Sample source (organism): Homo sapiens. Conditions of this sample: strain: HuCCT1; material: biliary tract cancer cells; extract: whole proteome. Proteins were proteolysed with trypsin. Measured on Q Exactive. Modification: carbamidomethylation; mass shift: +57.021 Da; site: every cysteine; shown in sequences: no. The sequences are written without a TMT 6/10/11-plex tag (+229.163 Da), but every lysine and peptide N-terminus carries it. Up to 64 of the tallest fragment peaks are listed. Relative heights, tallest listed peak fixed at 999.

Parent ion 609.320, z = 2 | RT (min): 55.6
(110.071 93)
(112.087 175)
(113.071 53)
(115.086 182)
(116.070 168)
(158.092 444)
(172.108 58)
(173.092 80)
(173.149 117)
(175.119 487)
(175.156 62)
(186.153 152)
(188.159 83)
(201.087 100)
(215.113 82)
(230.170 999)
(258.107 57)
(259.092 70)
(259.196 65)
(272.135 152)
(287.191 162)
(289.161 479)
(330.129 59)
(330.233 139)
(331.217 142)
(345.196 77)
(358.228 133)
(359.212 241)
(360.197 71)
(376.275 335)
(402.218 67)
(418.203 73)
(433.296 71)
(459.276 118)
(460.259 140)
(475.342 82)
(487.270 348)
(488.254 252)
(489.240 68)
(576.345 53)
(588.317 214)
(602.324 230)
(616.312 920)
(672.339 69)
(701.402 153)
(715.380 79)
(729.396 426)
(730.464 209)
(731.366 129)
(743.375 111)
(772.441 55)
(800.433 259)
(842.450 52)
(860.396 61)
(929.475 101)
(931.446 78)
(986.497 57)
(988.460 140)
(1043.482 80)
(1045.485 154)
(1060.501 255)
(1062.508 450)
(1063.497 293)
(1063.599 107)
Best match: GAEQ[Deamidated]LAEGGR (prob. 99%)
Chemical formula: C47[13C]4H85N14[15N]O19 | Monoisotopic mass: 1216.6251 Da | Matched intensity: 60% | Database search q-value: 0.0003 | Species: Homo sapiens
Marked peaks: 175.119 (y1) | 289.161 (y3) | 418.203 (y4) | 489.240 (y5) | 602.324 (y6) | 731.366 (y7) | 931.446 (y9) | 287.191 (b1) | 358.228 (b2) | 487.270 (b3) | 616.312 (b4) | 729.396 (b5) | 800.433 (b6) | 929.475 (b7) | 986.497 (b8) | 158.092 (y1-NH3) | 215.113 (y2-NH3) | 272.135 (y3-NH3) | 259.196 (a1) | 330.233 (a2) | 459.276 (a3) | 588.317 (a4) | 701.402 (a5) | 772.441 (a6) | 173.092 (int. AE-CO) | 201.087 (int. AE) | 258.107 (int. AEG) | 259.092 (int. EQ[Deamidated]) | 330.129 (int. AEQ[Deamidated]) | 112.087 (immonium R-NH3) | 230.170 (intact tag)